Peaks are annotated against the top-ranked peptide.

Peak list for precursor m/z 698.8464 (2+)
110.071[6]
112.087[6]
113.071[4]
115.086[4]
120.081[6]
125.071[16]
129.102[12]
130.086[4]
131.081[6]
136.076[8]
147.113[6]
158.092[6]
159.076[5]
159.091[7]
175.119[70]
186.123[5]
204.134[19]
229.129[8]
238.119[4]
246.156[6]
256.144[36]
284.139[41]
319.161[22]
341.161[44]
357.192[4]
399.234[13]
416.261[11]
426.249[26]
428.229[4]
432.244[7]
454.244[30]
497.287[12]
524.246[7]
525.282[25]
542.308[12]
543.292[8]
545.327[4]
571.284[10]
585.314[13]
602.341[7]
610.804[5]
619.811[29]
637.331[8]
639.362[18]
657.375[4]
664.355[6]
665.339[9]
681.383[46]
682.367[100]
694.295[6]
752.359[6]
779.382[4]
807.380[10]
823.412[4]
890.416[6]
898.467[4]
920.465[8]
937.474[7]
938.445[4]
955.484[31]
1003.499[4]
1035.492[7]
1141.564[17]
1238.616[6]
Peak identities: 147.113 y1; 204.134 y2; 319.161 y3; 432.244 y4; 545.327 y5; 898.467 y8; 955.484 y9; 1141.564 y10; 571.284 y10^2+; 1238.616 y11; 619.811 y11^2+; 159.076 b2; 129.102 y1-H2O; 130.086 y1-NH3; 186.123 y2-H2O; 937.474 y9-H2O; 610.804 y11-H2O^2+; 238.119 b3-H2O; 131.081 a2; 341.161 PWG internal; 694.295 PWGSEH internal; 110.071 immonium H; 159.091 immonium W
Proposed sequence: GTPWGSEHLIN[Deamidated]GK (99%)
Modified residues: deamidation on N11
Molecular formula: C62H93N17O20
Calculated mass: 1395.6783 Da
Matched intensity: 30%
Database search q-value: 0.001
Organism: Bos taurus
Observed mass: 1395.678 Da
Order taken from the database: G1-T2, S6-H8

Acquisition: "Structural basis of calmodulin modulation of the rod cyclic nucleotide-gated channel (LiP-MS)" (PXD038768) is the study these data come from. organism=Bos taurus. The sample: material: rod outer segment membranes. Proteins were digested with trypsin. The measurements used Orbitrap Exploris 480 as the mass spectrometer and HCD for fragmentation.